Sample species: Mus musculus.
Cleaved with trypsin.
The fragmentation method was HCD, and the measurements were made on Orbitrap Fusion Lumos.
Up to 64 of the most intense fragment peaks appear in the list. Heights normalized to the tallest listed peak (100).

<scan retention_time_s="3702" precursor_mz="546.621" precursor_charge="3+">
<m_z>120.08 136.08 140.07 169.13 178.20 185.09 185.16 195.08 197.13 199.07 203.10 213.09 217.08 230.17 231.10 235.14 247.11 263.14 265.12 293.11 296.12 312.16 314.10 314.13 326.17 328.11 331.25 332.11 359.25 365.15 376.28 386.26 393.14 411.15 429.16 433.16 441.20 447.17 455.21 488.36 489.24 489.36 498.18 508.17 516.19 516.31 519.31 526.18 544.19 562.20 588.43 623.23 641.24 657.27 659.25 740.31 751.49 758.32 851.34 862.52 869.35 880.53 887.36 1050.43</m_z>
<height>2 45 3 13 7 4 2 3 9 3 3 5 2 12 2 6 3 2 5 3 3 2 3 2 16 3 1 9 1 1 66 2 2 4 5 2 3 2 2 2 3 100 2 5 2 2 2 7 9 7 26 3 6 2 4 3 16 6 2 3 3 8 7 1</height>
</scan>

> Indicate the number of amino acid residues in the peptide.
Length: 12 residues.

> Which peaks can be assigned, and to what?
376.28,y1 +K[TMT6plex]
489.36,y2 +L
588.43,y3 +V
751.49,y4 +Y
880.53,y5 +E
231.10,b2 +ET
447.17,b4 +TD
562.20,b5 +D
659.25,b6 +P
758.32,b7 +V
887.36,b8 +E
1050.43,b9 +Y
359.25,y1-17
862.52,y5-18
213.09,b2-18
314.13,b3-18
429.16,b4-18
544.19,b5-18
641.24,b6-18
740.31,b7-18
869.35,b8-18
203.10,a2
169.13,int(PV-28)
197.13,int(PV)
199.07,int(TD-18)
217.08,int(TD)
235.14,int(YV-28)
263.14,int(YV)
265.12,int(EY-28)
293.11,int(EY)
312.16,int(DPV)
314.10,int(TDD-18)
326.17,int(PVE)
328.11,int(DDP)
332.11,int(TDD)
433.16,int(TTDD)
441.20,int(DPVE)
489.24,int(PVEY)
136.08,immonium Y
230.17,cleaved tag

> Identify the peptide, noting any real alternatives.
ETTDDPVEYVLK[TMT6plex]
Certainty: 99%
Competing matches: none close

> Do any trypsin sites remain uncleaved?
The peptide contains none.

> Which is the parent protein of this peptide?
Hydroxylysine kinase (Hykk, Q5U5V2), residues 57 to 68.